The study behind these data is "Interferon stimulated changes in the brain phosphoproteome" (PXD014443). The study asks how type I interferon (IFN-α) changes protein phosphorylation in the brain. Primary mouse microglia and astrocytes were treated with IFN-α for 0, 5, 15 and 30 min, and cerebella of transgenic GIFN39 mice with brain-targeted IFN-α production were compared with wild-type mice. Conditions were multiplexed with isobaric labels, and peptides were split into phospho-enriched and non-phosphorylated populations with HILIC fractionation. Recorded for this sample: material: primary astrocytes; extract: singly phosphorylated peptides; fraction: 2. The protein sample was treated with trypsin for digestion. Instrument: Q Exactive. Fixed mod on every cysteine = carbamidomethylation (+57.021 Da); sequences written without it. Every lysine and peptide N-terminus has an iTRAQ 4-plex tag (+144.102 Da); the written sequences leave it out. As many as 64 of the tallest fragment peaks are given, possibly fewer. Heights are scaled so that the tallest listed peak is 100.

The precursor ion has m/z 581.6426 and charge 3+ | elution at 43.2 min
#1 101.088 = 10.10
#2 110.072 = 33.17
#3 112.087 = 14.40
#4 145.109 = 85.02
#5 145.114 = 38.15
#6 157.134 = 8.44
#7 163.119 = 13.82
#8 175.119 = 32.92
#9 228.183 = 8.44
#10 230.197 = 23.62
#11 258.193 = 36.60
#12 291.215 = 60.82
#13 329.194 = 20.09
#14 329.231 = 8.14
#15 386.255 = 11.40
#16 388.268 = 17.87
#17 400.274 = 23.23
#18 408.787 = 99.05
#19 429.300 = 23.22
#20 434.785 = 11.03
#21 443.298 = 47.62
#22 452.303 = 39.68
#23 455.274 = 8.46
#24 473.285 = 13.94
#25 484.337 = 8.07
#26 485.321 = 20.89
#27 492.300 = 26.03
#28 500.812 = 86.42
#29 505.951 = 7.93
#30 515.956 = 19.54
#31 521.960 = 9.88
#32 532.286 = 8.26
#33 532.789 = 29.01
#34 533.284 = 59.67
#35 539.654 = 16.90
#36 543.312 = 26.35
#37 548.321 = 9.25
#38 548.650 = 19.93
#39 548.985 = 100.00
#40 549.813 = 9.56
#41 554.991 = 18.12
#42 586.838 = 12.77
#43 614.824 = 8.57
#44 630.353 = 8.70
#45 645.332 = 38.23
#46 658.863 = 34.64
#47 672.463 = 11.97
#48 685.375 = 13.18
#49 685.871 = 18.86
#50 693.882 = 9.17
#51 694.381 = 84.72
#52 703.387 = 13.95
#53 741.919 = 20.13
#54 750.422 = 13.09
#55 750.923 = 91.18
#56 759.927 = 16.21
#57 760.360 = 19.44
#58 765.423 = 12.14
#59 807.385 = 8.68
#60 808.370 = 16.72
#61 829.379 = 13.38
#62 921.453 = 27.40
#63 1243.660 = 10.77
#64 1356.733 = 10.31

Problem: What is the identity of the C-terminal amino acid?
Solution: That is lysine (K).

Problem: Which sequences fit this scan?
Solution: LAGSGDDS(ph)PKRK - confident, 99%

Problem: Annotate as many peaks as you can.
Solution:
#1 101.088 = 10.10 ?
#2 110.072 = 33.17 ?
#3 112.087 = 14.40 imm R-NH3
#4 145.109 = 85.02 intact tag
#5 145.114 = 38.15 ?
#6 157.134 = 8.44 ?
#7 163.119 = 13.82 ?
#8 175.119 = 32.92 ?
#9 228.183 = 8.44 ?
#10 230.197 = 23.62 a1+
#11 258.193 = 36.60 b1+
#12 291.215 = 60.82 y1+
#13 329.194 = 20.09 ?
#14 329.231 = 8.14 b2+
#15 386.255 = 11.40 b3+
#16 388.268 = 17.87 ?
#17 400.274 = 23.23 y4-NH3++
#18 408.787 = 99.05 y4++
#19 429.300 = 23.22 ?
#20 434.785 = 11.03 ?
#21 443.298 = 47.62 y5-H3PO4++
#22 452.303 = 39.68 ?
#23 455.274 = 8.46 b4-H2O+
#24 473.285 = 13.94 b4+
#25 484.337 = 8.07 ?
#26 485.321 = 20.89 ?
#27 492.300 = 26.03 ?
#28 500.812 = 86.42 y6-H3PO4++
#29 505.951 = 7.93 ?
#30 515.956 = 19.54 ?
#31 521.960 = 9.88 ?
#32 532.286 = 8.26 ?
#33 532.789 = 29.01 ?
#34 533.284 = 59.67 ?
#35 539.654 = 16.90 ?
#36 543.312 = 26.35 ?
#37 548.321 = 9.25 ?
#38 548.650 = 19.93 ?
#39 548.985 = 100.00 precursor-H3PO4+++
#40 549.813 = 9.56 ?
#41 554.991 = 18.12 ?
#42 586.838 = 12.77 y8-H3PO4++
#43 614.824 = 8.57 ?
#44 630.353 = 8.70 y9-H3PO4++
#45 645.332 = 38.23 b6+
#46 658.863 = 34.64 y10-H3PO4++
#47 672.463 = 11.97 ?
#48 685.375 = 13.18 ?
#49 685.871 = 18.86 ?
#50 693.882 = 9.17 ?
#51 694.381 = 84.72 y11-H3PO4++
#52 703.387 = 13.95 ?
#53 741.919 = 20.13 ?
#54 750.422 = 13.09 ?
#55 750.923 = 91.18 ?
#56 759.927 = 16.21 ?
#57 760.360 = 19.44 b7+
#58 765.423 = 12.14 ?
#59 807.385 = 8.68 ?
#60 808.370 = 16.72 ?
#61 829.379 = 13.38 b8-H3PO4+
#62 921.453 = 27.40 ?
#63 1243.660 = 10.77 ?
#64 1356.733 = 10.31 ?

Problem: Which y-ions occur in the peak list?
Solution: y1 and y4.

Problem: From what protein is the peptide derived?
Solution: Phostensin (Ppp1r18, Q8BQ30), residues 205 to 216.

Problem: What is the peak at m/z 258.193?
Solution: Identity of m/z 258.193: b1+ - the first residue (L), charge 1+.

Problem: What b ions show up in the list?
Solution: b1, b2, b3, b4, b6 and b7.